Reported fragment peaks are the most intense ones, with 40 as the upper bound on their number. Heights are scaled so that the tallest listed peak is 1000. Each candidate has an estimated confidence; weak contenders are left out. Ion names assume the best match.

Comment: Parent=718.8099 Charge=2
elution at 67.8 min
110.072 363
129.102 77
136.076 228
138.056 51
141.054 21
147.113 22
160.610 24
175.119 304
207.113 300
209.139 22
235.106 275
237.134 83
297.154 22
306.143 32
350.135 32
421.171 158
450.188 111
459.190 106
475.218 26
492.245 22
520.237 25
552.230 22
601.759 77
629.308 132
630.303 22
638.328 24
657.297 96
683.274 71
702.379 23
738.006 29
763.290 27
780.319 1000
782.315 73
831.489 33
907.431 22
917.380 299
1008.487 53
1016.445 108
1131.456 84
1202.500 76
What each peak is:
  110.072 Imm-H
  136.076 Imm-Y
  175.119 y1
  207.113 a2
  209.139 internal VH-CO
  235.106 b2
  237.134 internal VH
  306.143 b3
  350.135 internal YAD
  421.171 b4
  450.188 y7-H2O^2
  459.190 y7^2
  492.245 a5
  520.237 b5
  552.230 y4
  601.759 y10^2
  657.297 b6
  683.274 y5
  763.290 y6-NH3
  780.319 y6
  917.380 y7
  1016.445 b9
  1131.456 y9
  1202.500 y10
Likeliest peptide: AYADVHPMMMDR
ID confidence: very high, 99%
Molecular formula: C60H93N17O18S3 | Calculated monoisotopic mass: 1435.6047 Da | Precursor error: +0.4 ppm | Explained intensity: 86% | Species: Homo sapiens | Order not shown by the fragments: A1-Y2, M10-D11

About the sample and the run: Sample source (organism): Homo sapiens. Proteins were subjected to digestion with trypsin. Frag. method: HCD.